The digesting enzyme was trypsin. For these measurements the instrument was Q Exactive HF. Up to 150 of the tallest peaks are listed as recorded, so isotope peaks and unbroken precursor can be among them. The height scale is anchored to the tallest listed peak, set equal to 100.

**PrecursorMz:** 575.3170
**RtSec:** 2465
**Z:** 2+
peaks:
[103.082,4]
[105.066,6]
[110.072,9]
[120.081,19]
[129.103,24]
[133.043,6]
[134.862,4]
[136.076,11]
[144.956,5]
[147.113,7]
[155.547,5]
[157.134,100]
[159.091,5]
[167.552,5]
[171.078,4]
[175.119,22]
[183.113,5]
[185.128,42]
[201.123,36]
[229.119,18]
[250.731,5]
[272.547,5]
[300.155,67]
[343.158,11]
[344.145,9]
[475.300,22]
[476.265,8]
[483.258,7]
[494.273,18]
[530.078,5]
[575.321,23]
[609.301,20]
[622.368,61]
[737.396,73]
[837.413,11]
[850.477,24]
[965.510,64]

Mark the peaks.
[(157.134, "a(2)"), (737.396, "y(6)"), (300.155, "b(3)"), (965.510, "y(8)"), (622.368, "y(5)"), (185.128, "b(2)"), (201.123, "int LD-CO"), (850.477, "y(7)"), (129.103, "y(1)-H2O"), (575.321, "p^2"), (475.300, "y(4)"), (120.081, "F immonium"), (229.119, "int LD"), (344.145, "int DID"), (476.265, "int FATR"), (147.113, "y(1)"), (483.258, "y(8)^2")]

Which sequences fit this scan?
ALDIDFATRK
Posterior probability: 99%

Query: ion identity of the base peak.
The ion a(2) accounts for m/z 157.134: the first 2 residues (AL), charge 1+, minus CO.

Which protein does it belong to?
Retinol-binding protein 2 (RBP2, P50120), residues 23 to 32.